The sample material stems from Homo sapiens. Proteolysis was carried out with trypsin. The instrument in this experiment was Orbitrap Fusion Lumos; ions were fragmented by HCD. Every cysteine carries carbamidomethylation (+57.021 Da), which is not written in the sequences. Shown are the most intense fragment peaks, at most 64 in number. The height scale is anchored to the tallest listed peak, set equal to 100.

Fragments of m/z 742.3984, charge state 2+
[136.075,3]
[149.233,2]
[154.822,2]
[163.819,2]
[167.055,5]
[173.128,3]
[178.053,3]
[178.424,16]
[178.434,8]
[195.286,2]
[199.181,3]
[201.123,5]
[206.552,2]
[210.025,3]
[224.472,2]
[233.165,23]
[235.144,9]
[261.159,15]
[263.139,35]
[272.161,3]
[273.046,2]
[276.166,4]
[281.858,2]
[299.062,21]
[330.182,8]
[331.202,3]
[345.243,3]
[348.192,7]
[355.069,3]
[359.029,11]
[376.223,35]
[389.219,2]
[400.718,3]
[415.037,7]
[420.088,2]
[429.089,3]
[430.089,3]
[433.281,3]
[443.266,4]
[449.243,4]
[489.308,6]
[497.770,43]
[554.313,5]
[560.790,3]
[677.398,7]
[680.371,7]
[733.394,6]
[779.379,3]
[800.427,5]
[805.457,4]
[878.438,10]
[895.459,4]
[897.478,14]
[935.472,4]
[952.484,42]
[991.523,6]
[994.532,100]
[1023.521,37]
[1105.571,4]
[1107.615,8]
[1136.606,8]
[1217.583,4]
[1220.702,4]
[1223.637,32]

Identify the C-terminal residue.
Arginine, symbol R.

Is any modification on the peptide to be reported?
No.

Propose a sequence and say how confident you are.
FLSLAGNTYQLTR, probability 99%

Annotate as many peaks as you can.
y2 = 276.166; y5 = 680.371; y7 = 895.459; y8 = 952.484; y9 = 1023.521; y10 = 1136.606; y11 = 1223.637; b2 = 261.159; b3 = 348.192; y7-NH3 = 878.438; b3-H2O = 330.182; b4-H2O = 443.266; a2 = 233.165; p-H2O++ = 733.394; internal SLA = 272.161; immonium Y = 136.075

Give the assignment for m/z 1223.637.
The ion observed at m/z 1223.637 is y11. It represents the last 11 residues (SLAGNTYQLTR), charge 1+.